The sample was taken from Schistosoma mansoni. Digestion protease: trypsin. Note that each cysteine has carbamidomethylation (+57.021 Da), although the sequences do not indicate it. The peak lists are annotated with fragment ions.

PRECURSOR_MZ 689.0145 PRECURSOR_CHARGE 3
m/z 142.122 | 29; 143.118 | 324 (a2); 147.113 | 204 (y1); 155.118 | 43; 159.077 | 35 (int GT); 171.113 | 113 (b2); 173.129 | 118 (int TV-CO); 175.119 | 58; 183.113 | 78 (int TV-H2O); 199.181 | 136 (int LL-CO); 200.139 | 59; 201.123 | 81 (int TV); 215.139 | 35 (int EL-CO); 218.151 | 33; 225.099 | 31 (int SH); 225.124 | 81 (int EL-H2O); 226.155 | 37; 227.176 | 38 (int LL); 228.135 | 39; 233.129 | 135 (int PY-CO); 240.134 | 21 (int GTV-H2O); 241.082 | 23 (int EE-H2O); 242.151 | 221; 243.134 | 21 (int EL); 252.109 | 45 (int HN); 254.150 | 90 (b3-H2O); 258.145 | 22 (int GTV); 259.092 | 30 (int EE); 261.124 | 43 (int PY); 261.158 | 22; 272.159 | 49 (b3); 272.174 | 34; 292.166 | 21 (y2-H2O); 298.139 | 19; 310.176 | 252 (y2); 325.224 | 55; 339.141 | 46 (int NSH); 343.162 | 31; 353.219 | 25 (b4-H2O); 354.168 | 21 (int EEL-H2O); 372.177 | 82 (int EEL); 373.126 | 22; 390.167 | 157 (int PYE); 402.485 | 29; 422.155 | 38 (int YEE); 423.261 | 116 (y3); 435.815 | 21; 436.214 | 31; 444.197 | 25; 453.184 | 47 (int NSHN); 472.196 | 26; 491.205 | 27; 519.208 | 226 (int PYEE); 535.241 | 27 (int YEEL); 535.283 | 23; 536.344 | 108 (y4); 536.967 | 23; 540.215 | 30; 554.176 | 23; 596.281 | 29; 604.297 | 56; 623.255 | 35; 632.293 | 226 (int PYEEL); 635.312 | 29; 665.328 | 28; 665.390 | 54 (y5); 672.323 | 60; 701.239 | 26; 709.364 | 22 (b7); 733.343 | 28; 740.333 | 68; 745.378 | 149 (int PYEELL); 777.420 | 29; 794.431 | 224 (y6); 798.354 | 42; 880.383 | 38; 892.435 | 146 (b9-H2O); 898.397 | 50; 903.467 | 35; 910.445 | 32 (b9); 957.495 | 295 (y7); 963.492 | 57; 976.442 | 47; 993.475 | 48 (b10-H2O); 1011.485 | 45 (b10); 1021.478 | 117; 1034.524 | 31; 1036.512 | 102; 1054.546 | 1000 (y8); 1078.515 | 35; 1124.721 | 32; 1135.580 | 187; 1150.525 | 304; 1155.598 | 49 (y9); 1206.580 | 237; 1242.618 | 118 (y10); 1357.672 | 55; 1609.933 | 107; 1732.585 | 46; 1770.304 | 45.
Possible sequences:
- LGTVNSHNSTPYEELLYK: 99%
PTMs: none
Chemical formula: C92H141N23O31
Monoisotopic mass: 2064.0164 Da
Share of listed intensity explained: 65%
Cleavages seen: 13 of 17
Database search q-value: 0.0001
Protein: TMF_TATA_bd domain-containing protein (A0A3Q0KU06)
Residues whose order the peaks leave open: L1-G2, V4-H7